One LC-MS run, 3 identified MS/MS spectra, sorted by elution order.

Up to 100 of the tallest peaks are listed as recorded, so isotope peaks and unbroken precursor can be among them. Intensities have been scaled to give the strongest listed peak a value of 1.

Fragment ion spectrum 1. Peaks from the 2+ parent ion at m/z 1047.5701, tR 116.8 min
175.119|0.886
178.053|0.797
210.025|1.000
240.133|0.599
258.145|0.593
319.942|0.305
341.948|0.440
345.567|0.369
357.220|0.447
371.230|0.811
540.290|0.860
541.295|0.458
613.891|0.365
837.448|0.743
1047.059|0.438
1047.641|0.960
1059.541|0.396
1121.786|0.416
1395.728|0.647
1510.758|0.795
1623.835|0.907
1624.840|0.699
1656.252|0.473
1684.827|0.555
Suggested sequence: EKLVLDGTQLVELDHIDR as its M+1 isotope - 0.90
Marked peaks: 175.119 -> y1; 540.290 -> y4; 1395.728 -> y12; 1510.758 -> y13; 1623.835 -> y14; 258.145 -> b2; 371.230 -> b3; 240.133 -> b2-H2O; 837.448 -> b15-NH3++; 541.295 -> y4 13C; 1624.840 -> y14 13C

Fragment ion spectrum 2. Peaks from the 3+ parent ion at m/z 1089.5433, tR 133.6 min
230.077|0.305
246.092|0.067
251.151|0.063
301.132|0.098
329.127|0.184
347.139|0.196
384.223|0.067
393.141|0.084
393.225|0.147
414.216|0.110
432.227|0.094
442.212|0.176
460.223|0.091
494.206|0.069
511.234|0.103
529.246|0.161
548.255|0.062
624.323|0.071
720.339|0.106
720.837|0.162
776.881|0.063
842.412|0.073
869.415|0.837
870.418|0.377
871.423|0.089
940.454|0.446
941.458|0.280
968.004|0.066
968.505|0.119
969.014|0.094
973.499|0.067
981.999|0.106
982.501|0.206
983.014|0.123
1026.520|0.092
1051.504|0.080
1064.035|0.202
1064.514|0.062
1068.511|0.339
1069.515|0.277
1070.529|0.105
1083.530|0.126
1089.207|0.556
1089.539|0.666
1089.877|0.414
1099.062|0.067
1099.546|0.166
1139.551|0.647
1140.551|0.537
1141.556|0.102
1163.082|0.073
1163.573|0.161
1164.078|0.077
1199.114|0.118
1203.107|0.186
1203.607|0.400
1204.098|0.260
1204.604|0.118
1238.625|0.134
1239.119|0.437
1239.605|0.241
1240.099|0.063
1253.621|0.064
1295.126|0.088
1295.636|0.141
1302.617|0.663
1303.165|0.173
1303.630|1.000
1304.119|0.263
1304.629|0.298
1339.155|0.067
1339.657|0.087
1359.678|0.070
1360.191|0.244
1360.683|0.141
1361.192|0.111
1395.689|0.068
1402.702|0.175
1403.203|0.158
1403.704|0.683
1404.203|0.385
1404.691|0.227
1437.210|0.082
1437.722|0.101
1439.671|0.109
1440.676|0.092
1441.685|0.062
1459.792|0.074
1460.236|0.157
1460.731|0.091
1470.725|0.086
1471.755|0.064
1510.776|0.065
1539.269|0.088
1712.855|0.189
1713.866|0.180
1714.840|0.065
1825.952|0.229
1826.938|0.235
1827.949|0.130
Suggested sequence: GMGTLSIEAPLERDLELHYAQAPSYEAFR as its M+2 isotope - 0.99
Marked peaks: 393.225 -> y3; 869.415 -> y7; 940.454 -> y8; 1068.511 -> y9; 1139.551 -> y10; 1302.617 -> y11; 1439.671 -> y12; 720.339 -> y12++; 776.881 -> y13++; 1203.107 -> y20++; 1238.625 -> y21++; 1359.678 -> y23++; 246.092 -> b3; 347.139 -> b4; 460.223 -> b5; 1470.725 -> b14; 1712.855 -> b16; 1825.952 -> b17; 981.999 -> b18++; 1099.062 -> b20++; 1163.082 -> b21++; 329.127 -> b4-H2O; 442.212 -> b5-H2O; 529.246 -> b6-H2O; 842.412 -> b9-H2O; 973.499 -> b18-NH3++; 432.227 -> a5; 251.151 -> LH internal; 301.132 -> HY internal; 414.216 -> LHY internal; 720.837 -> y12++ 13C; 870.418 -> y7 13C; 871.423 -> y7 13C2; 941.458 -> y8 13C; 982.501 -> b18++ 13C; 1069.515 -> y9 13C; 1140.551 -> y10 13C; 1141.556 -> y10 13C2; 1203.607 -> y20++ 13C; 1204.098 -> y20++ 13C2; 1204.604 -> y20++ 13C3; 1239.119 -> y21++ 13C; 1303.630 -> y11 13C; 1304.629 -> y11 13C2; 1360.191 -> y23++ 13C; 1360.683 -> y23++ 13C2; 1361.192 -> y23++ 13C3; 1440.676 -> y12 13C; 1441.685 -> y12 13C2; 1713.866 -> b16 13C

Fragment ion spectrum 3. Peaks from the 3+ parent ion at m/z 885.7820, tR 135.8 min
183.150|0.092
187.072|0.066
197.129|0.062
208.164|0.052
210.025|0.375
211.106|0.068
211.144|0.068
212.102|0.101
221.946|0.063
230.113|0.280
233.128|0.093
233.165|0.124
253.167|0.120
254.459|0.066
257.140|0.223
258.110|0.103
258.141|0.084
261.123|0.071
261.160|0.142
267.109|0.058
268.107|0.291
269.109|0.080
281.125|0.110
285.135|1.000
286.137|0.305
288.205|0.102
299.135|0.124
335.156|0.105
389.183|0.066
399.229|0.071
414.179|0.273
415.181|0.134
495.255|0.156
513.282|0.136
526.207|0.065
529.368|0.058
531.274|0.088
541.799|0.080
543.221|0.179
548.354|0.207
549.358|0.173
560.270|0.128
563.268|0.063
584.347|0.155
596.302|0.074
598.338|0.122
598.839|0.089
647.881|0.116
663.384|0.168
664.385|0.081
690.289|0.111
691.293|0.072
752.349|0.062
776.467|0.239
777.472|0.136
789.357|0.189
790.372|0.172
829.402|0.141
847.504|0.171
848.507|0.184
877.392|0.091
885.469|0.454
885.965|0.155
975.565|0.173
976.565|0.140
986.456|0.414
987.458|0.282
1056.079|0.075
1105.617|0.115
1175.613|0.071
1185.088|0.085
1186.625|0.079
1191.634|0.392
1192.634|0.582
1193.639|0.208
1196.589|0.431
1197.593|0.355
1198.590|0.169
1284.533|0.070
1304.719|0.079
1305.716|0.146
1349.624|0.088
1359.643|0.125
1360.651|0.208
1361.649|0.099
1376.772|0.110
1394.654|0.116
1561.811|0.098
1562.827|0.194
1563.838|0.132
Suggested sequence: FHEEFVSSKGEAISEQALDFILR as its M+3 isotope - 0.99
Marked peaks: 288.205 -> y2; 548.354 -> y4; 663.384 -> y5; 776.467 -> y6; 847.504 -> y7; 975.565 -> y8; 1191.634 -> y10; 1304.719 -> y11; 1561.811 -> y14; 285.135 -> b2; 414.179 -> b3; 543.221 -> b4; 690.289 -> b5; 789.357 -> b6; 1175.613 -> y21-H2O++; 257.140 -> a2; 258.110 -> GEA internal; 258.141 -> a2 13C; 286.137 -> b2 13C; 415.181 -> b3 13C; 549.358 -> y4 13C; 664.385 -> y5 13C; 691.293 -> b5 13C; 777.472 -> y6 13C; 848.507 -> y7 13C; 976.565 -> y8 13C; 1192.634 -> y10 13C; 1193.639 -> y10 13C2; 1305.716 -> y11 13C; 1562.827 -> y14 13C; 1563.838 -> y14 13C2

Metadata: Species listed for the study: Leishmania tarentolae and Trypanosoma cruzi cruzi. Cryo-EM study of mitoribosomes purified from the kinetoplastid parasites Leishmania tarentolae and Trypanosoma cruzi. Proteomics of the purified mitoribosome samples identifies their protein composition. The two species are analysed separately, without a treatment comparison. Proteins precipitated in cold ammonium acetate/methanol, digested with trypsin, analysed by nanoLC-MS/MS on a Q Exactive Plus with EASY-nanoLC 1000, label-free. Protein digestion was performed with trypsin. Fragmentation: HCD.